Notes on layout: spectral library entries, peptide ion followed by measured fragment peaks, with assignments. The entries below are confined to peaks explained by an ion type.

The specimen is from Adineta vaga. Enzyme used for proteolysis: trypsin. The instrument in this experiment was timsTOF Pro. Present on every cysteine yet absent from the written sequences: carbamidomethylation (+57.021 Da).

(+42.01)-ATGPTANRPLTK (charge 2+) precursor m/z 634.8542
<peaks>
248.159: 4 = y(2)
254.113: 14 = b(3)-H2O
272.125: 7 = b(3)
357.177: 6 = TGPT internal
369.173: 2 = b(4)
440.286: 3 = y(4)-H2O
442.227: 2 = a(5)
443.238: 3 = TANR internal
452.213: 8 = b(5)-H2O
458.297: 20 = y(4)
470.225: 7 = b(5)
490.287: 8 = y(9)-H2O^2
499.294: 81 = y(9)^2
511.279: 2 = b(10)^2
518.799: 7 = y(10)-H2O^2
519.293: 6 = y(10)-NH3^2
523.250: 9 = b(6)-H2O
527.806: 100 = y(10)^2
540.291: 5 = PTANR internal
561.803: 2 = b(11)^2
569.324: 19 = y(11)-H2O^2
578.328: 93 = y(11)^2
614.397: 13 = y(5)
625.847: 41 = p-H2O^2
711.417: 7 = y(6)-NH3
728.438: 50 = y(6)
782.454: 9 = y(7)-NH3
793.390: 3 = b(8)-H2O
799.478: 48 = y(7)
811.405: 21 = b(8)
882.517: 4 = y(8)-H2O
900.528: 42 = y(8)
979.574: 4 = y(9)-H2O
980.560: 6 = y(9)-NH3
993.549: 7 = a(10)
997.580: 64 = y(9)
1021.541: 14 = b(10)
1037.573: 3 = y(10)-NH3
1054.600: 36 = y(10)
1122.589: 7 = b(11)
1155.653: 4 = y(11)
</peaks>
Reliability: 0.99

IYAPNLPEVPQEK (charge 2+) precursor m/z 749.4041
<peaks>
212.102: 4 = PN internal
226.120: 3 = PQ internal
249.159: 12 = a(2)
277.155: 24 = b(2)
325.188: 25 = PNL internal
348.193: 12 = b(3)
355.160: 4 = PQE internal
396.227: 6 = APNL internal
413.719: 3 = y(7)^2
483.259: 2 = y(4)-H2O
501.268: 52 = y(4)
542.265: 7 = b(5)-NH3
551.282: 7 = PNLPE internal
559.288: 9 = b(5)
567.294: 2 = y(10)-NH3^2
575.810: 68 = y(10)^2
600.341: 9 = y(5)
611.331: 26 = y(11)^2
650.351: 20 = PNLPEV internal
672.373: 16 = b(6)
680.331: 2 = PEVPQE internal
808.424: 5 = y(7)-H2O
826.430: 100 = y(7)
898.468: 2 = b(8)
939.516: 8 = y(8)
1053.555: 8 = y(9)
1150.610: 35 = y(10)
1221.652: 9 = y(11)
</peaks>
Reliability: 0.99

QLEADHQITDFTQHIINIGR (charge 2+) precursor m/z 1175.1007
<peaks>
232.141: 3 = y(2)
353.178: 5 = b(3)-H2O
539.246: 5 = b(5)-H2O
557.256: 3 = b(5)
572.350: 4 = y(5)
685.441: 9 = y(6)
694.316: 9 = b(6)
822.382: 9 = b(7)
822.500: 7 = y(7)
896.977: 15 = y(15)^2
935.467: 4 = b(8)
990.011: 5 = y(17)^2
990.515: 9 = y(17)^2+i
1019.478: 3 = b(9)-NH3
1051.614: 3 = y(9)
1166.094: 26 = p-H2O^2
1166.589: 100 = p-NH3^2
1198.663: 3 = y(10)
1414.767: 4 = y(12)
</peaks>
Reliability: 0.99

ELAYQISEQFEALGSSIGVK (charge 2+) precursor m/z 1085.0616
<peaks>
215.140: 10 = a(2)
243.132: 17 = b(2)
303.202: 32 = y(3)
314.169: 18 = b(3)
459.225: 28 = b(4)-H2O
476.251: 28 = LAYQ internal
486.286: 11 = y(5)-NH3
503.319: 39 = y(5)
590.349: 23 = y(6)
605.294: 77 = b(5)
647.372: 76 = y(7)
700.363: 41 = b(6)-H2O
701.358: 38 = b(6)-NH3
718.377: 100 = b(6)
760.455: 70 = y(8)
787.398: 17 = b(7)-H2O
805.411: 55 = b(7)
831.492: 57 = y(9)
846.936: 11 = y(16)^2
916.429: 24 = b(8)-H2O
928.474: 42 = y(17)^2
934.449: 13 = b(8)
960.533: 50 = y(10)
1062.505: 20 = b(9)
1107.604: 60 = y(11)
1235.658: 11 = y(12)
1236.660: 12 = y(12)+i
1338.626: 13 = b(11)
1409.639: 14 = b(12)
1451.732: 22 = y(14)
1452.744: 31 = y(14)+i
</peaks>
Reliability: 0.99